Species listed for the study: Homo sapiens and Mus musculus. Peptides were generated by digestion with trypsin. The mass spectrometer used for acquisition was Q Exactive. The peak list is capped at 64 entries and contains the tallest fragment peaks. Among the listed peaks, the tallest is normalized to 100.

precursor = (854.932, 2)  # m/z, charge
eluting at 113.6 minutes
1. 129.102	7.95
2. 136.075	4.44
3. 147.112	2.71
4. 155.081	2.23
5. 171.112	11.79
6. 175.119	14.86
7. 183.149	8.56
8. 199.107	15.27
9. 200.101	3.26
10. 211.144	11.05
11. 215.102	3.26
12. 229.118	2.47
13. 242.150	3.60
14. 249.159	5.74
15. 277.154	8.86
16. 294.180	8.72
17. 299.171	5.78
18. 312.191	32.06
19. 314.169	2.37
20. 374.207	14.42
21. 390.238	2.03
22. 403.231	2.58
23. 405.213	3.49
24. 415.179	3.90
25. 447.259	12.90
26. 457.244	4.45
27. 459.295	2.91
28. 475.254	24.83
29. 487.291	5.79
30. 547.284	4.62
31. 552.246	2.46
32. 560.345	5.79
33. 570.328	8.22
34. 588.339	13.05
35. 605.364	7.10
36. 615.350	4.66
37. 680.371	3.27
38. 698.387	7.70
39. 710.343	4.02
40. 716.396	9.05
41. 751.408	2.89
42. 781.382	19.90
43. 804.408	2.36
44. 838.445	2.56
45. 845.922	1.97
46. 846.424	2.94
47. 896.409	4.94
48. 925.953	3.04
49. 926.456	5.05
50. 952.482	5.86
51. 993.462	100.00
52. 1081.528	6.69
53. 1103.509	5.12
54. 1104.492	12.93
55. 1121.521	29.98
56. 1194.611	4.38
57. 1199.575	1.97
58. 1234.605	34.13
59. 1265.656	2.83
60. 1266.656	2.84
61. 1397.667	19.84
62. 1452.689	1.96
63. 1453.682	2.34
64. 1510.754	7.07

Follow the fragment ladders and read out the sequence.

The precursor at m/z 854.932, charge 2+, has a neutral mass of 1707.849 Da.

With water plus a proton (19.018) as the starting point, the y ladder from the C-terminus reads:
y1 175.119: +156.101 = R
y3 403.231: +228.112 = possibly D + L/I, or E + V, or M + P (order not shown)
y5 547.284: +144.053 = possibly G + S (order not shown)
y6 710.343: +163.059 = Y
y7 781.382: +71.039 = A
y8 896.409: +115.027 = D
y9 993.462: +97.053 = P
y10 1121.521: +128.059 = Q
y11 1234.605: +113.084 = L/I
y12 1397.667: +163.062 = Y
y13 1510.754: +113.087 = L/I
From the last y ion to the intact peptide (MH+): 198.10 = possibly P + T (order not shown)

b series, N-terminal end first, starting from the mass of a proton (1.007):
b2 199.107: +198.100 = possibly P + T (order not shown)
b3 312.191: +113.084 = L/I
b4 475.254: +163.063 = Y
b5 588.339: +113.085 = L/I
b6 716.396: +128.057 = Q

Sequence with mass gaps: [198.100]LYLQPDAY[144.053][228.112]R. I and L are not distinguished.

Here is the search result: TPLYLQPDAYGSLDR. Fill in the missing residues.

- TP: calculated 198.100, observed 198.100
- GS: calculated 144.053, observed 144.053
- LD: calculated 228.111, observed 228.112
Peptide mass: 1707.847 Da (calculated).

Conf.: confident
Labelled peaks: immonium Y 136.075, a2 171.112, y1 175.119, internal PL-CO 183.149, b2 199.107, internal PL 211.144, internal LD 229.118, internal LQ 242.150, internal LY-CO 249.159, internal LY 277.154, b3-H2O 294.180, b3 312.191, internal PLY 374.207, internal LYL 390.238, y3 403.231, internal YLQ 405.213, a4 447.259, b4-H2O 457.244, b4 475.254, internal PLYL 487.291, y5 547.284, a5 560.345, b5-H2O 570.328, b5 588.339, internal PLYLQ 615.350, b6-H2O 698.387, y6 710.343, b6 716.396, y7 781.382, y14++ 804.408, p-H2O++ 845.922, p-NH3++ 846.424, y8 896.409, y9 993.462, y10-H2O 1103.509, y10-NH3 1104.492, y10 1121.521, y11 1234.605, y12 1397.667, y13 1510.754